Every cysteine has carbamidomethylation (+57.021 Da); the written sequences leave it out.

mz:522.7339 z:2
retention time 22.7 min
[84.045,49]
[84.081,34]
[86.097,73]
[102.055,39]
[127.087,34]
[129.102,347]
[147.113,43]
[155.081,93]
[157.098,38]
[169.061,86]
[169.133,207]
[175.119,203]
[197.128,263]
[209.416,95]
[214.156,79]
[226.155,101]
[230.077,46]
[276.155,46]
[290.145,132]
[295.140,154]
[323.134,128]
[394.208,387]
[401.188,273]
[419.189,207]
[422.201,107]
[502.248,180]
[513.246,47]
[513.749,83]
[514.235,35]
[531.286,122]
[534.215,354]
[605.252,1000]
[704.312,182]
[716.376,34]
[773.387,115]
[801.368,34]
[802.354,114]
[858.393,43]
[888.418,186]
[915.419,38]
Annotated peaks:
y1 +R 175.119
y2 +D 290.145
y3 +E 419.189
y4 +D 534.215
y5 +A 605.252
y6 +V 704.312
y7 +P 801.368
y7^2 401.188
y8 +G 858.393
y9 +G 915.419
b2-H2O 169.061
b4-H2O 323.134
b5-H2O 422.201
a1 102.055
int(GP-CO) 127.087
int(GP) 155.081
int(PV-CO) 169.133
int(PV) 197.128
immonium E-H2O 84.045
Proposed peptide: EGGPVADEDR
Match probability: 99%
Calculated mass: 1043.4520 Da
Intensity explained: 60%
Cleavages seen: 9 of 9
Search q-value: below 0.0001
From protein: Alanine--tRNA ligase (alaS, A0A9R0NV71)
Precursor neutral mass: 1043.453 Da
Order not fixed by the main ion series: none

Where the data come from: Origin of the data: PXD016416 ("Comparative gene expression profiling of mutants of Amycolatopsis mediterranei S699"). The sample was prepared from Amycolatopsis mediterranei S699. Conditions of this sample: material: cells. The proteins had been digested by trypsin. Data were collected on Q Exactive.